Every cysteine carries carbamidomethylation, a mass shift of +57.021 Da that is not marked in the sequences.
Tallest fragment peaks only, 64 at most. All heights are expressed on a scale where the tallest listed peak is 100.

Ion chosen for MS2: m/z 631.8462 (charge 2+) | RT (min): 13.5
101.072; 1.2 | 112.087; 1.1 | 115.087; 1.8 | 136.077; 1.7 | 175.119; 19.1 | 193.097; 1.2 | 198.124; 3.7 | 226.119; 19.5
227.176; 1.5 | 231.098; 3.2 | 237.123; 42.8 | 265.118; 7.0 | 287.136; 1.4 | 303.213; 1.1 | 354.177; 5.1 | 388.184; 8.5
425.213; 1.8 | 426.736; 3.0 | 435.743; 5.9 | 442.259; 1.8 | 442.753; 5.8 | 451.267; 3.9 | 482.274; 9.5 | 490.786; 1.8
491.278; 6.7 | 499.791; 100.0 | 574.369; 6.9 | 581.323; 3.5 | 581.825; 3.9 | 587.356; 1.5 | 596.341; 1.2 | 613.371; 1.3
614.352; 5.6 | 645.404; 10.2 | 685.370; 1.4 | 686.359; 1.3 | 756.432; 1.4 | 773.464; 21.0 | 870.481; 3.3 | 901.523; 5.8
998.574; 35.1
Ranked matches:
1. TYPQQAGTIRK - 0.99
Modifications: none
Formula: C55H91N17O17
Calculated monoisotopic mass: 1261.6779 Da
Precursor mass error: -0.0 ppm
Intensity explained: 81%
Bond coverage: 7 of 10
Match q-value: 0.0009
Peak labels:
101.07	Q immonium
112.09	R-NH3 immonium
136.08	Y immonium
198.12	int. PQ-CO
226.12	int. PQ
237.12	a2
265.12	b2
303.21	y2
354.18	int. PQQ
425.21	int. PQQA
442.26	y8-H2O^2
442.75	y8-NH3^2
451.27	y8^2
490.79	y9-H2O^2
491.28	y9-NH3^2
499.79	y9^2
574.37	y5
581.32	y10^2
581.83	y10^2 13C
645.40	y6
756.43	y7-NH3
773.46	y7
901.52	y8
998.57	y9

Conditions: Digest: trypsin. Source instrument: Q Exactive HF.